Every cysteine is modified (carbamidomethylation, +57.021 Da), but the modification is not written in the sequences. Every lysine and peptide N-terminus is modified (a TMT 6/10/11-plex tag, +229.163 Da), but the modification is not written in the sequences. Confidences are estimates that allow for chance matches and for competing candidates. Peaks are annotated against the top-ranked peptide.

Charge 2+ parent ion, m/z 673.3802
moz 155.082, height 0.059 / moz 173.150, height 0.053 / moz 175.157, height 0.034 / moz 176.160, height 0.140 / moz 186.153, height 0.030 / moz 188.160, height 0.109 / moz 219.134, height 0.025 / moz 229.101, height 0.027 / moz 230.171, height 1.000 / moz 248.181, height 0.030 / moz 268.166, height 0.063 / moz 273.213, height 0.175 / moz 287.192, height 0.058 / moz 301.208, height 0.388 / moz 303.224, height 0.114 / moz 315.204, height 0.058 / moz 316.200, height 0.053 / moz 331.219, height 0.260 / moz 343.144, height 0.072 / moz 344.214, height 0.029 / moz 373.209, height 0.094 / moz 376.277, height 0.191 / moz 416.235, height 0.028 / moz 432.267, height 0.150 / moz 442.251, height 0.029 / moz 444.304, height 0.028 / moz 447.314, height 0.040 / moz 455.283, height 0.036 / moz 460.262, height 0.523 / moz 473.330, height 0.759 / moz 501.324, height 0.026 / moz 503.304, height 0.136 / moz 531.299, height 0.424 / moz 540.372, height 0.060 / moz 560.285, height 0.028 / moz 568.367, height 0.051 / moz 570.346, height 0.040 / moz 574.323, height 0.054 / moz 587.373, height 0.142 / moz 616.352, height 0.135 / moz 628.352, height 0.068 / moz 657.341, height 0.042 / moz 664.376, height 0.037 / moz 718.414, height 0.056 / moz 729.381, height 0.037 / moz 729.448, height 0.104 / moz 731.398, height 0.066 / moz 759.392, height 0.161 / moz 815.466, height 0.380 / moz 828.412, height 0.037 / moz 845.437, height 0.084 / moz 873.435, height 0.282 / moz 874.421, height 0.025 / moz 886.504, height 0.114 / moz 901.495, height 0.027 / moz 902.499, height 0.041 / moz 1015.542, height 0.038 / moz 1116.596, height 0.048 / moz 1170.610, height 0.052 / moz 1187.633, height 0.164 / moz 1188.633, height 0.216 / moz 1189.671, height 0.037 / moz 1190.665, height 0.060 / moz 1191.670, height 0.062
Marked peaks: 229.101 = int PM, 230.171 = cleaved tag, 303.224 = a1, 331.219 = b1, 343.144 = int PMN, 376.277 = y1, 432.267 = a2, 442.251 = b2-H2O, 460.262 = b2, 473.330 = y2, 503.304 = a3, 531.299 = b3, 570.346 = y3-NH3, 587.373 = y3, 628.352 = b4, 664.376 = precursor-H2O²⁺, 718.414 = y4, 731.398 = a5, 759.392 = b5, 815.466 = y5, 845.437 = a6, 873.435 = b6, 886.504 = y6, 1015.542 = y7
Best candidate: TEAPMNPK
Probability correct: 99%
Theoretical neutral mass: 1344.7477 Da | Matched intensity: 64% | Cleavages seen: 7 of 7 | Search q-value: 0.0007 | Neutral mass: 1344.746 Da | Peptide ends: one end was not made by the enzyme | Order not shown by the fragments: none

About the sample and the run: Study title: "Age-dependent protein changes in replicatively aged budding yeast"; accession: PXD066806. Source organism: Saccharomyces cerevisiae. Experimental condition: strain: BY4743 (diploid); material: isolated nuclei. Cleaved with trypsin. Instrument: Q Exactive.